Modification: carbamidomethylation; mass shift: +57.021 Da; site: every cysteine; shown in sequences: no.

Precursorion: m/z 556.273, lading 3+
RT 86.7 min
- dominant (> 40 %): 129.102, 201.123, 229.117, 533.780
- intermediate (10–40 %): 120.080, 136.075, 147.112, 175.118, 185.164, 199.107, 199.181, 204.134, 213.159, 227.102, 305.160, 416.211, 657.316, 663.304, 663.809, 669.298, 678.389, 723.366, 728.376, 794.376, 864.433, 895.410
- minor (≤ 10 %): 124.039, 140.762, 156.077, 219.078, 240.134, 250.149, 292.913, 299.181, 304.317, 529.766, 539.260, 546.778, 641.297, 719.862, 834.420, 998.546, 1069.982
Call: DLLPEGFTHPGSPN[Deamidated]GK
P(correct): 0.98
Could also be: n/a
PTMs: deamidation on N14
Elemental formula: C74H111N19O25
Calculated mass: 1665.7999 Da
Share of listed intensity explained: 57%
Bond coverage: 8 of 15
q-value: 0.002
Protein match: Isoleucine--tRNA ligase (ileS, A0ABM5LW45)
Location: 501-516
Order not fixed by the main ion series: D1-L2, P4-F7, P10-S12, P13-N14
Fragment assignments: 201.123 is a2, 229.117 is b2, 129.102 is y1-18, 120.080 is imm. F, 204.134 is y2, 663.809 is y13^2 isotope, 657.316 is y7, 663.304 is y13^2, 416.211 is y4, 669.298 is internal PEGFTH, 199.107 is internal PE-28, 227.102 is internal PE, 147.112 is y1, 895.410 is y9, 794.376 is y8

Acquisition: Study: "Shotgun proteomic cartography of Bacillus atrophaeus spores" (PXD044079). The sample comes from Bacillus atrophaeus ATCC 9372. Experimental condition: strain: ATCC 9372; material: spores; extract: SDS-PAGE single band, trypsin digest. Enzymatic digestion was performed using trypsin. These spectra were measured on Q Exactive HF.